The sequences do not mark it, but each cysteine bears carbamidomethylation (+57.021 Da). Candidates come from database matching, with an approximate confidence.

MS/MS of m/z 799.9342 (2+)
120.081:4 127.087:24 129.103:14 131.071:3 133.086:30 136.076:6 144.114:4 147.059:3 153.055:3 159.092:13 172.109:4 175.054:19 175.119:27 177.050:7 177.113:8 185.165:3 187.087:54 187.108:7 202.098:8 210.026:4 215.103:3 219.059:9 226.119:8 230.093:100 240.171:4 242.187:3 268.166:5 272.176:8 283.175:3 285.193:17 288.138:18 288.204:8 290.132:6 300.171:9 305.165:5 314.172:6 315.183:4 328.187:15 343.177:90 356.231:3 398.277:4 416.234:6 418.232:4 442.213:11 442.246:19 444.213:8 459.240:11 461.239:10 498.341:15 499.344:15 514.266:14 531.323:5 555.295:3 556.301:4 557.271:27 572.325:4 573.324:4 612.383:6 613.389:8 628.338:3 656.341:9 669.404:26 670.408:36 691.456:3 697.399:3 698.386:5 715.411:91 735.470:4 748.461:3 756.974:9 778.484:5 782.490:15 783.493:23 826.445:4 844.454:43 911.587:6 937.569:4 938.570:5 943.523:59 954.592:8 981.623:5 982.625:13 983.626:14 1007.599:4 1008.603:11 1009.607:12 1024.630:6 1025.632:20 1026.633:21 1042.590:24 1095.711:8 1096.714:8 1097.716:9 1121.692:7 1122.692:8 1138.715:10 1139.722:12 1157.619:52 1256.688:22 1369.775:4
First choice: [+43.0058]-WLVDVVEPSGSVLR [90%]
PTMs: carbamylation on the N-terminus
Calculated mass: 1597.8464 Da
Precursor mass error: +4.7 ppm
Protein match: Uncharacterized protein (NITINOP_2019, A0A0S4KT89)
Residues whose order the peaks leave open: P8-S9, G10-V12
Identified fragments: 159.09 Imm-W, 175.12 y1, 187.11 internal SV, 202.10 a1, 215.10 internal VD, 230.09 b1, 288.20 y2, 314.17 internal VDV, 315.18 a2, 328.19 internal LVD, 343.18 b2, 442.25 b3, 531.32 y5, 557.27 b4, 656.34 b5, 697.40 y7-H2O, 698.39 y7-NH3, 715.41 y7, 826.45 y8-H2O, 844.45 y8, 943.52 y9, 1042.59 y10, 1157.62 y11, 1256.69 y12, 1369.78 y13

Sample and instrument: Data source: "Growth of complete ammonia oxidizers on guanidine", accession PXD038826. The specimen is from Candidatus Nitrospira inopinata. Proteomics of the comammox bacterium Nitrospira inopinata grown on guanidine or ammonium as sole substrate. The design compares protein expression between the two substrate treatments, with replicate cultures. Enzyme: trypsin. For these measurements the instrument was Q Exactive HF and fragmentation was done by HCD.